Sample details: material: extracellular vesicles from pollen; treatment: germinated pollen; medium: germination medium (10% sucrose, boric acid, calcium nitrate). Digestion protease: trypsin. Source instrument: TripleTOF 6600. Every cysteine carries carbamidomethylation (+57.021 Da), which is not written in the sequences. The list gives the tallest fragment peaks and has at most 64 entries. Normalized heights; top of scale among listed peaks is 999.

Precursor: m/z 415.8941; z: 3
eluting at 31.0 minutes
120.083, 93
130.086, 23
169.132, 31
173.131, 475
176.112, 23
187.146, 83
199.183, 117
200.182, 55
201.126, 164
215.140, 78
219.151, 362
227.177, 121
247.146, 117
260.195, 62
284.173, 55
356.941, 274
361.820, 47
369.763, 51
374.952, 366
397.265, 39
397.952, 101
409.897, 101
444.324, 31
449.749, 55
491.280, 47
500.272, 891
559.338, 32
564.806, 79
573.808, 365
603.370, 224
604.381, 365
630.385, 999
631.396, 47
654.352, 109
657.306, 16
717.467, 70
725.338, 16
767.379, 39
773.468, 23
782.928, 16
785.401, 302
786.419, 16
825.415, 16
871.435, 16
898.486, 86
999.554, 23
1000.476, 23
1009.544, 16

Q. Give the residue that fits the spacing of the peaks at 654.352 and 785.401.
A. Taking the difference yields 131.049, in agreement with methionine (M), residue mass 131.040.

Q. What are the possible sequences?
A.
1) VFTIMEQLHK	0.99

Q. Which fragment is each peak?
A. 120.083 (Imm-F), 130.086 (y1-NH3), 219.151 (a2), 247.146 (b2), 284.173 (y2), 397.265 (y3), 409.897 (precursor-H2O+++), 449.749 (y7++), 500.272 (y8++), 564.806 (y9-H2O++), 573.808 (y9++), 654.352 (y5), 767.379 (y6-H2O), 785.401 (y6), 898.486 (y7)

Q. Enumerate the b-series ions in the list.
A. b2.